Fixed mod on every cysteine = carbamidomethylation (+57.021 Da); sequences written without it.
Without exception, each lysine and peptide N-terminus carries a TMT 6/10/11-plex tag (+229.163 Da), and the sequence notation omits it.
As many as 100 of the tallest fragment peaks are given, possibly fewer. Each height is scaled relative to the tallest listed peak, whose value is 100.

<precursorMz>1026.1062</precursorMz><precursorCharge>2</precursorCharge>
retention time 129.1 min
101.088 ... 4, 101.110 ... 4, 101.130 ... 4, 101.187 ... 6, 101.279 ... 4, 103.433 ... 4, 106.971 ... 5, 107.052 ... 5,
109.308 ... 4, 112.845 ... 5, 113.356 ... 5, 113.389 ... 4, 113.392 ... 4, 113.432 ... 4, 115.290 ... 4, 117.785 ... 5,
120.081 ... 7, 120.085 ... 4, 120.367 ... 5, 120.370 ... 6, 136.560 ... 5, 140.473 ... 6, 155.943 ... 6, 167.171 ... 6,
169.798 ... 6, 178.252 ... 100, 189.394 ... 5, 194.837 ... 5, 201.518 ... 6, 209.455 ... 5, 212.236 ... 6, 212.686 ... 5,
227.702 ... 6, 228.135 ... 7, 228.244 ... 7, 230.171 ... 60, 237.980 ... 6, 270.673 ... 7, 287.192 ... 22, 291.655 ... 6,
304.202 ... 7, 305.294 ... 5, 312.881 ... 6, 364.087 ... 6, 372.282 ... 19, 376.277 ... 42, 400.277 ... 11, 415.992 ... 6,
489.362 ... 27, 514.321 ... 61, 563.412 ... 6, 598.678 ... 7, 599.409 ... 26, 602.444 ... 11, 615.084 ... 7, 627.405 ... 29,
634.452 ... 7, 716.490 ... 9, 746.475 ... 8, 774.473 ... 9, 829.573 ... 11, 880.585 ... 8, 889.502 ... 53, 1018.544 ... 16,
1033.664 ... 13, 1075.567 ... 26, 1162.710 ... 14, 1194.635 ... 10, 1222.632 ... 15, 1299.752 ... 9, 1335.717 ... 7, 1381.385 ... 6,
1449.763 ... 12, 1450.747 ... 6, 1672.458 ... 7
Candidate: GLNIFDEGFLNLLK - 99%
Modifications: only the fixed ones
Elemental formula: C91[13C]8H157N19[15N]2O25
Theoretical neutral mass: 2050.1869 Da
Intensity explained: 59%
Protein's organism: Desulfitobacterium hafniense
Neutral mass: 2050.198 Da
Peak identities:
514.321  b3
230.171  intact tag
889.502  b6
376.277  y1
627.405  b4
489.362  y2
1075.567  b8
599.409  a4
287.192  b1
372.282  a2
1018.544  b7
1222.632  b9
1162.710  y8
1033.664  y7
1449.763  b11
602.444  y3
400.277  b2
829.573  y5
1194.635  a9
716.490  y4
774.473  b5
746.475  a5
1335.717  b10
228.135  LN internal
120.081  immonium F

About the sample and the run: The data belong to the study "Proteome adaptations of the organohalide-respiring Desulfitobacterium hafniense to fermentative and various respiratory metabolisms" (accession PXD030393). Species sampled: Desulfitobacterium hafniense DCB-2. Sample conditions: strain: DCB-2; material: cells; extract: OFF-Gel peptide fraction; fraction: 02. Digest: trypsin. MS/MS on Orbitrap Fusion Lumos, fragmentation by HCD.